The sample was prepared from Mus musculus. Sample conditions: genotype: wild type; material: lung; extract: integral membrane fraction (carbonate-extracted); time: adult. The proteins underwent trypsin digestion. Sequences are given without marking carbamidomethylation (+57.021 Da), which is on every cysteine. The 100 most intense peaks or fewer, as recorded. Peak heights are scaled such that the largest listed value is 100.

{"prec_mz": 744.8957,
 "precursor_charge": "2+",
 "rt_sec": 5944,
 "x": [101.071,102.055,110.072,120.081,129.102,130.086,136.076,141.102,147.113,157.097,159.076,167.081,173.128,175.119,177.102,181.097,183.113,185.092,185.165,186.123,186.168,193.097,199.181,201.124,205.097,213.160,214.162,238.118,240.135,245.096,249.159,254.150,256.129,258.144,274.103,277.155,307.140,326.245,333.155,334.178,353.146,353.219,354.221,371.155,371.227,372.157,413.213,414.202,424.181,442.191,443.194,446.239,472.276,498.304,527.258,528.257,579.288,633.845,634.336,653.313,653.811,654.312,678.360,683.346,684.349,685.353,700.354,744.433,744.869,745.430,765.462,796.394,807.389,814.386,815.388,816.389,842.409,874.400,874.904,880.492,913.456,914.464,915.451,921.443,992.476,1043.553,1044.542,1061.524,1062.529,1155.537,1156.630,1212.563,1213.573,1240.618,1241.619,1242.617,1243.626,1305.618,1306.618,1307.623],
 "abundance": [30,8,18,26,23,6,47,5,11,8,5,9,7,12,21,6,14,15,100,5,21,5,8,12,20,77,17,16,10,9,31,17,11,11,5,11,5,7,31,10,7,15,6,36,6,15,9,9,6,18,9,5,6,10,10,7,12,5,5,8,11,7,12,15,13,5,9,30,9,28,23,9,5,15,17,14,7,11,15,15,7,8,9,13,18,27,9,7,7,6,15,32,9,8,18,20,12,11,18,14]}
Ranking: {"GFQIYDGPIHLTK": "99%"}
Mods: none
Formula: C70H105N17O19
Monoisotopic mass: 1487.7773 Da
Error: -0.3 ppm
Bonds covered: 8 of 12
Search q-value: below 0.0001
Neutral mass: 1487.777 Da
Ions assigned:
147.113	y1+
498.304	y4+
765.462	y7+
880.492	y8+
1043.553	y9+
1156.630	y10+
205.097	b2+
333.155	b3+
446.239	b4+
1241.619	b11+
129.102	y1-H2O+
130.086	y1-NH3+
633.845	y11-H2O++
634.336	y11-NH3++
177.102	a2+
101.071	imm(Q)
110.072	imm(H)
120.081	imm(F)
136.076	imm(Y)
1242.617	b11+ isotope
1243.626	b11+ 2nd isotope